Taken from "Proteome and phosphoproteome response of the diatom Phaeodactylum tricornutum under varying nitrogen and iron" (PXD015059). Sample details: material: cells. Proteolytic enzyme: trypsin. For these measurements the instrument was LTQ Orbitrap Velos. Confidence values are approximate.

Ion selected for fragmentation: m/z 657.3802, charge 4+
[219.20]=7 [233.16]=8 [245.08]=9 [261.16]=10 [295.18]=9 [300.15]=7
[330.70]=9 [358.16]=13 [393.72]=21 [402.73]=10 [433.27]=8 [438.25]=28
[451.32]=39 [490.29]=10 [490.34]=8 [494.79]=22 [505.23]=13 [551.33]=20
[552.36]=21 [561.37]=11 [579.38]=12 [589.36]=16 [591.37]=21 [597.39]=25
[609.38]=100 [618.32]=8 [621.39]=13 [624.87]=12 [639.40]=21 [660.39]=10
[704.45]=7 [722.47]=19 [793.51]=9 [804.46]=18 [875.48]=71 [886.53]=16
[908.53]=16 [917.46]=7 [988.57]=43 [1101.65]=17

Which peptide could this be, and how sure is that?
[iTRAQ8plex]-QGVASGAILFIDEIDAIGTK[iTRAQ8plex]
Certainty: 99%

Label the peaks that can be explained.
233.16: LF-28 internal; 245.08: DE internal; 261.16: LF internal; 300.15: IDA internal; 358.16: IDE internal; 433.27: b1; 451.32: y1; 490.29: b2; 505.23: FIDE internal; 552.36: y2; 561.37: a3; 589.36: b3; 591.37: y3-18; 609.38: y3; 660.39: b4; 704.45: y4-18; 722.47: y4; 793.51: y5; 804.46: b6; 875.48: b7; 908.53: y6; 988.57: b8; 1101.65: b9

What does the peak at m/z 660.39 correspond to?
The ion observed at m/z 660.39 is b4. It represents the first 4 residues (QGVA), charge 1+.

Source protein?
AAA+ ATPase domain-containing protein (PHATRDRAFT_9090, B7FRC7), residues 267 to 286.

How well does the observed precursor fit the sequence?
Theoretical m/z 657.3782; mass error +3.0 ppm.